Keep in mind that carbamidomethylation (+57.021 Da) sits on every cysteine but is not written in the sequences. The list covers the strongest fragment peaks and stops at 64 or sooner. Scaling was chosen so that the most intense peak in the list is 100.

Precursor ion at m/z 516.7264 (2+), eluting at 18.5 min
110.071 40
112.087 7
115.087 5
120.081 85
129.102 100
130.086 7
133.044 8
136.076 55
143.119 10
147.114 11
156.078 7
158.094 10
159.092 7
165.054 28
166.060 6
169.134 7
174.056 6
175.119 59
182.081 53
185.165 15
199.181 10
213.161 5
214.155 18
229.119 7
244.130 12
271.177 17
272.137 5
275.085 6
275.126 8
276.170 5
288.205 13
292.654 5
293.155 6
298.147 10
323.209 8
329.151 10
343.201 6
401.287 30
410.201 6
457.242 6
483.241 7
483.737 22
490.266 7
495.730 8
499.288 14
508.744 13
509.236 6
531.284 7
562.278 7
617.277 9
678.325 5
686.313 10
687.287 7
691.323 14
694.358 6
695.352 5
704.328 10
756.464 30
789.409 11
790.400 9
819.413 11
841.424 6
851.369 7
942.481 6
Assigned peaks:
y1 +Y	182.081
y2 +F	329.151
b2 +DK	244.130
b3 +V	343.201
b4 +N	457.242
b5 +C	617.277
b7 +SF	851.369
b6-NH3	687.287
immonium F	120.081
immonium C(cam)	133.044
immonium Y	136.076
Call: DKVNCSFY, probability 0.80

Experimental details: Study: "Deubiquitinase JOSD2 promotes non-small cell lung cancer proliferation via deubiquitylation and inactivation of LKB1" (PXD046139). The sample under study is from Homo sapiens. The study asks how the deubiquitinase JOSD2 promotes non-small cell lung cancer growth, and it identifies LKB1 as a substrate whose kinase activity JOSD2 suppresses. Recorded for this sample: material: cell lysate affinity pull-down. The digesting enzyme was trypsin. MS instrument: Q Exactive Plus | fragmentation: HCD.